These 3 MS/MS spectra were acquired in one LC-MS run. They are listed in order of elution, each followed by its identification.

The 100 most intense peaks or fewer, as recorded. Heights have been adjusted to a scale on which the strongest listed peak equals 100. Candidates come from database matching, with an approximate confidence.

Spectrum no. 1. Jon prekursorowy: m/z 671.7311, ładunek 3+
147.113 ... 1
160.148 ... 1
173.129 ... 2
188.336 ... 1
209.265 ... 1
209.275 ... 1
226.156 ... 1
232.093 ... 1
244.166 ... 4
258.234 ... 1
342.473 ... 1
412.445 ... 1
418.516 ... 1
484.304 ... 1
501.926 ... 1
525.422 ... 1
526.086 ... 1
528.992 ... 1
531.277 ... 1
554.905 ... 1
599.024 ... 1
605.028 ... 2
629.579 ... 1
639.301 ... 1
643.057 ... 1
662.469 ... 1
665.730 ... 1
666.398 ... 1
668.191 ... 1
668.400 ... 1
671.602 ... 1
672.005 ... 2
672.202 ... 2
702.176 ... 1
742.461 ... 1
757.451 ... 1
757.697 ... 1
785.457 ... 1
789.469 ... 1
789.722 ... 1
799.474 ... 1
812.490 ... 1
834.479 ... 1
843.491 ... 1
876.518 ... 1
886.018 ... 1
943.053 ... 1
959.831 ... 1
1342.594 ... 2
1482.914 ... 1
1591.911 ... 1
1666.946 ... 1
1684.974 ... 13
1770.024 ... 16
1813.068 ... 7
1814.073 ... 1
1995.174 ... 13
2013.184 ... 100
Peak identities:
mz,ion
147.11,y1
244.17,y2
1482.91,y12
799.47,y13 2+
1684.97,y14
1813.07,y15
605.03,y15 3+
531.28,b5
1770.02,b15
226.16,y2-H2O
834.48,y14-NH3 2+
876.52,b15-H2O 2+
173.13,a2
665.73,p-H2O 3+
2013.18,p
1814.07,y15 13C
Proposed peptide: SLKSDKKRKLEAKQEPK (high, 90%)
Calculated monoisotopic mass: 2012.1742 Da
Precursor error: -1.4 ppm
Measured neutral mass: 2012.171 Da

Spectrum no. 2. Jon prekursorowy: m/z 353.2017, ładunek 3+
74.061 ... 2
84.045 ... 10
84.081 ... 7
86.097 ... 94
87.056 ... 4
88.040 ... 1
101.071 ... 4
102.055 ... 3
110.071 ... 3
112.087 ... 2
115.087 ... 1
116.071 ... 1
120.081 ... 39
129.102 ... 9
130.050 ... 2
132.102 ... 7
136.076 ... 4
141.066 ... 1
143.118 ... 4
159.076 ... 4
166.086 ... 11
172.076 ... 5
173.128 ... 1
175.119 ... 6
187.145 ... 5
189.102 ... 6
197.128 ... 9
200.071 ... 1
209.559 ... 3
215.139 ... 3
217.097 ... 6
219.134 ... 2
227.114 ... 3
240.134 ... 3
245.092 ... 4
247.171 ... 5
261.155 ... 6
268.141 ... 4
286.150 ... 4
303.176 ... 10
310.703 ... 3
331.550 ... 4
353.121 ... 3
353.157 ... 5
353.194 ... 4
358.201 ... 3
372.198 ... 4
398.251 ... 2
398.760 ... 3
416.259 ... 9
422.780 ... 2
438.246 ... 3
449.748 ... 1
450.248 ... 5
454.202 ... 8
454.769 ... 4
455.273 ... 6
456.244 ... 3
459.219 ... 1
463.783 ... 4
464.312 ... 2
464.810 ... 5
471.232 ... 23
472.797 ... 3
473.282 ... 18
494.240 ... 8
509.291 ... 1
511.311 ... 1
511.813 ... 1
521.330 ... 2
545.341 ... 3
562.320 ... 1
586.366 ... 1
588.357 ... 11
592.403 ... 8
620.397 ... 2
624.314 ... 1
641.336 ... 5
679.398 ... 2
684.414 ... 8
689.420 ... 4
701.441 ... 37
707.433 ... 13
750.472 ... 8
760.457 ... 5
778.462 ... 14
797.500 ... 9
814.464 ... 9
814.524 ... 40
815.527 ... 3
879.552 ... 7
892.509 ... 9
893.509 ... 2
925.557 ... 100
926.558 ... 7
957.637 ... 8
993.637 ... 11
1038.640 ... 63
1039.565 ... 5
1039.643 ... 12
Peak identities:
mz,ion
166.09,y1
521.33,b4
620.40,b5
310.70,b5 2+
707.43,b6
778.46,b7
892.51,b8
456.24,y8-H2O 2+
689.42,b6-H2O
760.46,b7-H2O
438.25,b8-NH3 2+
592.40,a5
750.47,a7
84.08,immonium K-NH3
87.06,immonium N
110.07,immonium H
112.09,immonium R-NH3
120.08,immonium F
893.51,b8 13C
Proposed peptide: KRHVVSANF (high, 90%)
Calculated monoisotopic mass: 1056.5829 Da
Precursor error: +0.4 ppm
Measured neutral mass: 1056.583 Da

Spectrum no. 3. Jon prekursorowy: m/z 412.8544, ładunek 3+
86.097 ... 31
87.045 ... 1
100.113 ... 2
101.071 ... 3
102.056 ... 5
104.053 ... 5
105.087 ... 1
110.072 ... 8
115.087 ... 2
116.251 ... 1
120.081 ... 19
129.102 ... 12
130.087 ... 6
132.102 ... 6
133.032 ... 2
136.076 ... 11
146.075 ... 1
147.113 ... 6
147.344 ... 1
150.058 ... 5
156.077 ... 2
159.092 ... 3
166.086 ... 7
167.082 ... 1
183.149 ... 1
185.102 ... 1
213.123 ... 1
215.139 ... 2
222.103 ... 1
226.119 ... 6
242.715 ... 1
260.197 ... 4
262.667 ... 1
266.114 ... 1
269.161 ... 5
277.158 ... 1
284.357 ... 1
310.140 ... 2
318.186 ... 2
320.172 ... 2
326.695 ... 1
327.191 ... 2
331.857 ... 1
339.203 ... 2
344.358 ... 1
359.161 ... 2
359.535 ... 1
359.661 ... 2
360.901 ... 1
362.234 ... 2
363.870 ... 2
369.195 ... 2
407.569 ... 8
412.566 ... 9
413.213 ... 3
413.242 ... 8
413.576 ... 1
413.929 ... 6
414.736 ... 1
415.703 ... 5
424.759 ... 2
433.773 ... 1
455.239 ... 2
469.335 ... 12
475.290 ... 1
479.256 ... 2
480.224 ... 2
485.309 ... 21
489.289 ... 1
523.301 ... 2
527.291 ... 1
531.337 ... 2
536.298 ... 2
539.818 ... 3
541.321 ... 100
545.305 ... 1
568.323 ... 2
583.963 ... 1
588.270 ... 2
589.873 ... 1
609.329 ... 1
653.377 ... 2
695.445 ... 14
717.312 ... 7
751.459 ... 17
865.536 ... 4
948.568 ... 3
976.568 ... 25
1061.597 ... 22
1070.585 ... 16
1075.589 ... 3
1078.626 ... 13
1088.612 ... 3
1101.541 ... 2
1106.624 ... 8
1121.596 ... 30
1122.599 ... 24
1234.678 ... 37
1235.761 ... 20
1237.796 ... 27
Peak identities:
mz,ion
150.06,y1
320.17,b2
588.27,b4
717.31,b5
359.16,b5 2+
415.70,b6 2+
480.22,b7 2+
86.10,immonium L/I
101.07,immonium Q
102.06,immonium E
104.05,immonium M
110.07,immonium H
136.08,immonium Y
Proposed peptide: YRHMELEQM (high, 90%)
Calculated monoisotopic mass: 1235.5427 Da
Precursor error: -1.1 ppm
Measured neutral mass: 1235.541 Da

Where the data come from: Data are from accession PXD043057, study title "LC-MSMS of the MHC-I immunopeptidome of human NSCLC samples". Sample source (organism): Homo sapiens. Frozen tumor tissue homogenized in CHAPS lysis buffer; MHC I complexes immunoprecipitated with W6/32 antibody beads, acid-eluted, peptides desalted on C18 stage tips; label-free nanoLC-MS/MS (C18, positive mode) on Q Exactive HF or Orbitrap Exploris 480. Sample details: material: lung tumor tissue; clinical group: non-small cell lung carcinoma; extract: MHC class I immunoprecipitation (W6/32), eluted peptides. The peptides were analyzed without enzymatic digestion.